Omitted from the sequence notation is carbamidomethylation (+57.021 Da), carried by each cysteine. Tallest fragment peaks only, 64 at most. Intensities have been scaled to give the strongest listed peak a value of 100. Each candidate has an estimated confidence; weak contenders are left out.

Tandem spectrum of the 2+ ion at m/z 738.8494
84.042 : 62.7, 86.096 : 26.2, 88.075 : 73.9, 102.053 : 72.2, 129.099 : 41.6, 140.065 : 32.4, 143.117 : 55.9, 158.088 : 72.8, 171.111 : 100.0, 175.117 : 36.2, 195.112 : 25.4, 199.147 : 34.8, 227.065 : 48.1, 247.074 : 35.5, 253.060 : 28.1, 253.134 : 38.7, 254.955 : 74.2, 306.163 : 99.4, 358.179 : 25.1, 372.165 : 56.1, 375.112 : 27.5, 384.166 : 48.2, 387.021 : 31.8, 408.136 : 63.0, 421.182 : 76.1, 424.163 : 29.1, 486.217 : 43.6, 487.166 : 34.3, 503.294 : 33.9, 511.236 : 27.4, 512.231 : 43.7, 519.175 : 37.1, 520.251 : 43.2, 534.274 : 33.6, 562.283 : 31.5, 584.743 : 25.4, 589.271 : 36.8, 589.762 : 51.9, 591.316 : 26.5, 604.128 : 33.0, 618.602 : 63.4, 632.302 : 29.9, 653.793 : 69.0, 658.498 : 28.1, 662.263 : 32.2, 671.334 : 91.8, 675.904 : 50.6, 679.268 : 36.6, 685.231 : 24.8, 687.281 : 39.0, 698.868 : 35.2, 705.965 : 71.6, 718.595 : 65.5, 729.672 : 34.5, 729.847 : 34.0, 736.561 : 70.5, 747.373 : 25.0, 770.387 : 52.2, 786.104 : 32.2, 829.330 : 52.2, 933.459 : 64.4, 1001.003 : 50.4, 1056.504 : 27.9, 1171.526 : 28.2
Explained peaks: y1 = 175.117, y2 = 306.163, y3 = 421.182, y4 = 534.274, y5 = 671.334, y6 = 770.387, y7 = 933.459, y9^2 = 589.271, y10^2 = 653.793, b2 = 171.111, b9 = 1056.504, b10 = 1171.526, a2 = 143.117, precursor-H2O^2 = 729.847, immonium L/I = 86.096
Candidate sequences:
1. GIEDEYVHLDMR, probability 99%
Formula: C63H97N17O22S; Calculated monoisotopic mass: 1475.6715 Da; Explained intensity: 28%; Cleavages seen: 9 of 11; Protein's organism: Haloferax mediterranei

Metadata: Organism(s): Haloferax mediterranei ATCC 33500. Experimental condition: strain: R-4 (ATCC 33500); material: membrane fraction (detergent micelles); genotype: wild type; treatment: anaerobic with 50 mM nitrate (denitrifying); time: 6 days anaerobic incubation; medium: 20% salt water with 0.5% yeast extract; extract: Triton X-100 solubilised membrane proteins; method: reversed-phase peptide LC, positive ESI QTOF, Auto MS/MS. Digest: trypsin. The data were collected using CID fragmentation.